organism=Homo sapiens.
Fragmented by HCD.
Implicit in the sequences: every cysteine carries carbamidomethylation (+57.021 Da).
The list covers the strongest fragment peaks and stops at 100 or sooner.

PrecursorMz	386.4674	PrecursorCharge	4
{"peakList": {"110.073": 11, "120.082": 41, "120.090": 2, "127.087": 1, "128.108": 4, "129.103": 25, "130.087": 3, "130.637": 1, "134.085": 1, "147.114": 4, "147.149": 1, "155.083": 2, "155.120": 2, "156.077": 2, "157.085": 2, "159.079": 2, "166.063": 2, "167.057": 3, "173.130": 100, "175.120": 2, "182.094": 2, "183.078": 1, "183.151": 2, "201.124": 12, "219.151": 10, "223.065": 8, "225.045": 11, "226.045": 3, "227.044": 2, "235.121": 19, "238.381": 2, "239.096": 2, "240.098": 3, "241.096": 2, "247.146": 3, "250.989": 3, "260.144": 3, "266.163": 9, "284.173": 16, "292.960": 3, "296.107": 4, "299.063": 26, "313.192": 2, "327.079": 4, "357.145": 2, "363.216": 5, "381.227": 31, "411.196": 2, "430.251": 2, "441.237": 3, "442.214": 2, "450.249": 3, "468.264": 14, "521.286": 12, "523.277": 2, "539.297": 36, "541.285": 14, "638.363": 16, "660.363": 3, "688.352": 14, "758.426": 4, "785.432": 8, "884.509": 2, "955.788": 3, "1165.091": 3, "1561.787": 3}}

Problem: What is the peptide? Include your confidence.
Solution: FHVFKVFVASPHK
Est. probability: 0.85
Next best: none found

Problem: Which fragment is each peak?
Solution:
147.114	y1
284.173	y2
381.227	y3
468.264	y4
539.297	y5
638.363	y6
785.432	y7
884.509	y8
758.426	b6
129.103	y1-H2O
130.087	y1-NH3
266.163	y2-H2O
363.216	y3-H2O
450.249	y4-H2O
521.286	y5-H2O
110.073	imm. H
120.082	imm. F